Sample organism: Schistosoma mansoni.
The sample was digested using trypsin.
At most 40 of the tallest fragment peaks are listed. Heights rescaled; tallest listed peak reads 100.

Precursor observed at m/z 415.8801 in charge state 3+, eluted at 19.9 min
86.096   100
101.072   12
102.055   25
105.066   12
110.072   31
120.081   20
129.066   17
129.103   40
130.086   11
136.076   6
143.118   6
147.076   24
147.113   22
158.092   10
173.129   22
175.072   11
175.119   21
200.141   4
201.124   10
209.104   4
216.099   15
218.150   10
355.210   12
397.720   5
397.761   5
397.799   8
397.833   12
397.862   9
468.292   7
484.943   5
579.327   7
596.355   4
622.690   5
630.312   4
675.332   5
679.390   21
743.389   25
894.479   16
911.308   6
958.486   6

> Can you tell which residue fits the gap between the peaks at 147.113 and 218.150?
The interval measures 71.037 and matches alanine (A), residue mass 71.037.

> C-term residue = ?
The residue is lysine (K).

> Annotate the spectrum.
{"y1 +K": 147.113, "y2 +A": 218.150, "y3 +H": 355.210, "y4 +L": 468.292, "y5 +Q": 596.355, "y6 +M[+15.9949]": 743.389, "y8 +SQ": 958.486, "b2 +SS": 175.072, "y1-18": 129.103, "y1-17": 130.086, "y2-18": 200.141, "y2-17": 201.124, "y5-17": 579.327, "y6-64": 679.390, "y8-64": 894.479, "a2": 147.076, "int HA": 209.104, "int SQ": 216.099, "immonium L/I": 86.096, "immonium Q": 101.072, "immonium H": 110.072}

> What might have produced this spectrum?
SSISQM[+15.9949]QLHAK
Posterior probability: 99%